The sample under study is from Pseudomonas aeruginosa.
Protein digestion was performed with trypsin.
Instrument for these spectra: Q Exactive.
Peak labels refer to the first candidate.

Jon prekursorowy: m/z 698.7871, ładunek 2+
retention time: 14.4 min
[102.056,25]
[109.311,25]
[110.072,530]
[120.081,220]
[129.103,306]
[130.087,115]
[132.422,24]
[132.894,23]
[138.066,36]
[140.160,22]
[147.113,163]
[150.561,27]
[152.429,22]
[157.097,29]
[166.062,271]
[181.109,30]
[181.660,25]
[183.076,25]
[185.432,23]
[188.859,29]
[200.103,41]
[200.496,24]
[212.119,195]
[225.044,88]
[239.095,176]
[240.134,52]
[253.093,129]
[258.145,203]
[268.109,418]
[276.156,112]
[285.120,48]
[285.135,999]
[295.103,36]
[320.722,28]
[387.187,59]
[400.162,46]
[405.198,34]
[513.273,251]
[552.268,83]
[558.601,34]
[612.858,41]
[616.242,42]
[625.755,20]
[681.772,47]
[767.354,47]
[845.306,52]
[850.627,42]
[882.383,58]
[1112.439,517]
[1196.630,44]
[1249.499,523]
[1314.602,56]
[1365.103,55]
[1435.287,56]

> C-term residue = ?
K, that is, lysine.

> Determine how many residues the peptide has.
Peptide length = 11 residues.

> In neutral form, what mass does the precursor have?
With 1.00728 as the proton mass, (m/z − 1.00728) × 2 = 1395.560 Da.

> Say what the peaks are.
147.11 = y1 | 276.16 = y2 | 405.20 = y3 | 552.27 = y4 | 767.35 = y6 | 882.38 = y7 | 1112.44 = y9 | 1249.50 = y10 | 285.14 = b2 | 400.16 = b3 | 845.31 = b7 | 129.10 = y1-H2O | 130.09 = y1-NH3 | 258.15 = y2-H2O | 387.19 = y3-H2O | 616.24 = y10-H2O++ | 253.09 = int. HD | 102.06 = immonium E | 110.07 = immonium H | 120.08 = immonium F

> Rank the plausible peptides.
FHDDDSQFEEK
Probability: 0.99

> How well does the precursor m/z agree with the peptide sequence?
The deviation from the calculated m/z of 698.7862 is +1.3 ppm.

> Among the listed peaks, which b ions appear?
b2, b3 and b7.

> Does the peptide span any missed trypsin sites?
No missed cleavages.